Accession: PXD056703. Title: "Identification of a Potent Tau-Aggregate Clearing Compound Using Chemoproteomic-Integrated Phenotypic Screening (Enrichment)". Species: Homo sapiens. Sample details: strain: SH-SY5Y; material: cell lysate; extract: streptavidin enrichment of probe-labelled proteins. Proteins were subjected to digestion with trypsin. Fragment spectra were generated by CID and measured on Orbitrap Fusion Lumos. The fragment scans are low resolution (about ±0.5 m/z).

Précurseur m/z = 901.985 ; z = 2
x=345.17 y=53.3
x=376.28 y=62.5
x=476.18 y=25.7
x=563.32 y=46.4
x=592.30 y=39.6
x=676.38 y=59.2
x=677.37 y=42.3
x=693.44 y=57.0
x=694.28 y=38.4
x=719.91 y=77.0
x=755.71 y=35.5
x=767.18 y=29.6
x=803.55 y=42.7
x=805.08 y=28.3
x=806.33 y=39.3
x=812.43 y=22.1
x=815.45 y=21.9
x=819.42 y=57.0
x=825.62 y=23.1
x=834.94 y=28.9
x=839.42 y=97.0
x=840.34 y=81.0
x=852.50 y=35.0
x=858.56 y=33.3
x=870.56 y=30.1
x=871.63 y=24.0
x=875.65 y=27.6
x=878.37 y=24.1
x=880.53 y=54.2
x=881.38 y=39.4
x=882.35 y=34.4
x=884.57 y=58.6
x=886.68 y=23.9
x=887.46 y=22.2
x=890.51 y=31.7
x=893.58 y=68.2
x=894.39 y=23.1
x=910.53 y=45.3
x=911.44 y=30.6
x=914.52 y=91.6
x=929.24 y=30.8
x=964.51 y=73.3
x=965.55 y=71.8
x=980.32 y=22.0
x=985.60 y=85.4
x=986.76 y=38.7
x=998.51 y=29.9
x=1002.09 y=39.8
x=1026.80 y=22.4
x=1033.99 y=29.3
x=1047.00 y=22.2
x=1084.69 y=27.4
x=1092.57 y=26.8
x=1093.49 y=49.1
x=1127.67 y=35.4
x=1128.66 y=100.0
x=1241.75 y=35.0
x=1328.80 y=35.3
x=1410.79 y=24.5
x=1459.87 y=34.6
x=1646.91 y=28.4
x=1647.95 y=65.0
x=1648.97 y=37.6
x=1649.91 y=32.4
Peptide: [TMT6plex]-DMSLYASLTSEK[TMT6plex] (confident, 99%)
Mods: a TMT 6/10/11-plex tag on the N-terminus and a TMT 6/10/11-plex tag on K12
Formula: C73[13C]8H133N15[15N]2O26S
Theoretical neutral mass: 1801.9537 Da
Share of listed intensity explained: 28%
Bonds covered: 9 of 11
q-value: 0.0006
Source protein: Microtubule-associated protein 1B (MAP1B, P46821)
Residues: 1758-1769
Species: Homo sapiens
Order not fixed by the main ion series: S7-L8, S10-E11
Matched peaks: 345.17: b1, 376.28: y1, 476.18: b2, 563.32: b3, 592.30: y3, 676.38: b4, 693.44: y4, 839.42: b5, 893.58: y6, 894.39: y6 isotope, 910.53: b6, 911.44: b6 isotope, 964.51: y7, 1092.57: b8-H2O, 1127.67: y8